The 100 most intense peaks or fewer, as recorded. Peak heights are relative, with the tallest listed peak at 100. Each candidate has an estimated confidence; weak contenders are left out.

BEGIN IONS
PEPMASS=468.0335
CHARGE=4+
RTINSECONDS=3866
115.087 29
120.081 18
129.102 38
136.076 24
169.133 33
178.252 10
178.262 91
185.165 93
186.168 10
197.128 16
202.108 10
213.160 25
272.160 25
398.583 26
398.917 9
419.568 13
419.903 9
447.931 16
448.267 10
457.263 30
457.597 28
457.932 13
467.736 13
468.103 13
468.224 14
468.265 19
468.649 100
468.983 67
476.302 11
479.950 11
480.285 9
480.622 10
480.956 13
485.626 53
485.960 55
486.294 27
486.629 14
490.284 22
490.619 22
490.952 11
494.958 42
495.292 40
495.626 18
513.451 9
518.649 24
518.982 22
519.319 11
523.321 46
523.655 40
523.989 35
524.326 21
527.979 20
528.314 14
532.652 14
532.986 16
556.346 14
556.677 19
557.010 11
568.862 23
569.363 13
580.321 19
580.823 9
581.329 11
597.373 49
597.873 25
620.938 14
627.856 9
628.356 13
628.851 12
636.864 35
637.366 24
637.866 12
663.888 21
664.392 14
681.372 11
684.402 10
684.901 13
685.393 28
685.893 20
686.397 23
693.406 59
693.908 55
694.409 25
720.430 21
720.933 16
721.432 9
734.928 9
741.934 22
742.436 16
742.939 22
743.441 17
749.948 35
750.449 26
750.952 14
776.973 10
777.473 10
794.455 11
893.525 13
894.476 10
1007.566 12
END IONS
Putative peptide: VLYRIFTVNHKLLPVG
Posterior probability: 0.90
Could also be: none
Elemental formula: C90H145N23O20
Precursor error: +0.7 ppm
Protein match: Complement C3 (C3, P01024)
Interpreted peaks:
| m/z | ion |
|---|---|
| 185.165 | a2 |
| 272.160 | y3 |
| 213.160 | b2 |
| 136.076 | imm(Y) |
| 120.081 | imm(F) |
| 893.525 | b7 |
| 186.168 | a2 iso1 |

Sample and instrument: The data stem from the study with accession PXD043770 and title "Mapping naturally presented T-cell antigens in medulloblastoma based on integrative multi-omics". The sample originates from Homo sapiens. Digestion: none; peptides measured without protease treatment. Measured on Orbitrap Fusion Lumos (HCD).